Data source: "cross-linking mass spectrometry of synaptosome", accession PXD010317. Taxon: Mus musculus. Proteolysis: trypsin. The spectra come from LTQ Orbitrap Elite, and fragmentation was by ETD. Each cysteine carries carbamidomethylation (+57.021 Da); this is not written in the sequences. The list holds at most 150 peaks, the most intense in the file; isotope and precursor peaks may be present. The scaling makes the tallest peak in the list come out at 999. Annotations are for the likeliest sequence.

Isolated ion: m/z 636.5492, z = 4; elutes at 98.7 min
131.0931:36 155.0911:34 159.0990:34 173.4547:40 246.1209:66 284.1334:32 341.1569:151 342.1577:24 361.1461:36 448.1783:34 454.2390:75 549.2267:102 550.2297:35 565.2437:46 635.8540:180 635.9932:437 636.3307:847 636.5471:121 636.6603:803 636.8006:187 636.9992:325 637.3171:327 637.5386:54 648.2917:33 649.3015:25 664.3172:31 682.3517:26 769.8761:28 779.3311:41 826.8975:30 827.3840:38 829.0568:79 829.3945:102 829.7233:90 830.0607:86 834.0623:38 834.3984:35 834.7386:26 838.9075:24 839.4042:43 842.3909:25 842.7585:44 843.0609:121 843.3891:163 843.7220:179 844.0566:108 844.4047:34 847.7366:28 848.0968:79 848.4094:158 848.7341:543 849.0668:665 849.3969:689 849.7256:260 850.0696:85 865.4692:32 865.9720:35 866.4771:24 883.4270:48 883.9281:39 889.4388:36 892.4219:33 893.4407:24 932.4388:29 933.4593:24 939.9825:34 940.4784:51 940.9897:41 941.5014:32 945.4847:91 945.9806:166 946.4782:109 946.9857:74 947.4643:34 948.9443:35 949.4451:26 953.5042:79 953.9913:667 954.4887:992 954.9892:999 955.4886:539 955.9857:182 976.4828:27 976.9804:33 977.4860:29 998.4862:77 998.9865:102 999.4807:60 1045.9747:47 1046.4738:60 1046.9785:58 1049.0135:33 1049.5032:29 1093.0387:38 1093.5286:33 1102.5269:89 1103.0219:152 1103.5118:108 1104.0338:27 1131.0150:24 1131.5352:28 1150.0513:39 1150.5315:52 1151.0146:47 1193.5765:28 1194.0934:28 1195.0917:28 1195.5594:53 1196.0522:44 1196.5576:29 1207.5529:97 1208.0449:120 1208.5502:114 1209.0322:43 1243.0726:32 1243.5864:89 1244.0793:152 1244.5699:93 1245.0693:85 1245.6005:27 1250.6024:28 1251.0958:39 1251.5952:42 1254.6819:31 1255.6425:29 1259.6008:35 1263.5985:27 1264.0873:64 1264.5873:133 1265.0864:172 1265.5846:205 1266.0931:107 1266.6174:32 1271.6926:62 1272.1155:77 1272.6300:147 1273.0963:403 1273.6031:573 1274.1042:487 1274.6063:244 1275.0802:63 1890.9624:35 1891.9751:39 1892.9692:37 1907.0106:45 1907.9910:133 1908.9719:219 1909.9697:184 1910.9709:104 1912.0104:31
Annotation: 565.2437 = y5 | 664.3172 = y6 | 131.0931 = z1 | 246.1209 = z2 | 361.1461 = z3 | 448.1783 = z4 | 549.2267 = z5 | 648.2917 = z6 | 779.3311 = z7 | 892.4219 = z8 | 1045.9747 = z19++ | 1102.5269 = z20++ | 1131.0150 = z21++ | 1195.5594 = z22++ | 155.0911 = c1 | 284.1334 = c2 | 341.1569 = c3 | 454.2390 = c4 | 682.3517 = c6 | 826.8975 = c15++ | 883.4270 = c16++ | 948.9443 = c17++ | 998.4862 = c18++ | 1049.0135 = c19++ | 1150.0513 = c21++ | 1207.5529 = c22++ | 649.3015 = z6+H | 636.5471 = p++++ | 342.1577 = c3 M+1 | 550.2297 = z5 M+1 | 636.8006 = p++++ M+1 | 883.9281 = c16++ M+1 | 949.4451 = c17++ M+1 | 998.9865 = c18++ M+1 | 999.4807 = c18++ M+2 | 1046.4738 = z19++ M+1 | 1046.9785 = z19++ M+2 | 1103.0219 = z20++ M+1 | 1196.0522 = z22++ M+1 | 1196.5576 = z22++ M+2 | 1208.0449 = c22++ M+1 | 1208.5502 = c22++ M+2
Putative peptide: HEGIVEHCVLTSTGDLMVTSDDK
P(correct): 0.99
Calculated monoisotopic mass: 2542.1680 Da
Precursor mass error: -0.1 ppm
Share of listed intensity explained: 14%
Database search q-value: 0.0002
Observed mass: 2542.168 Da
Order not fixed by the main ion series: V5-E6, H7-D15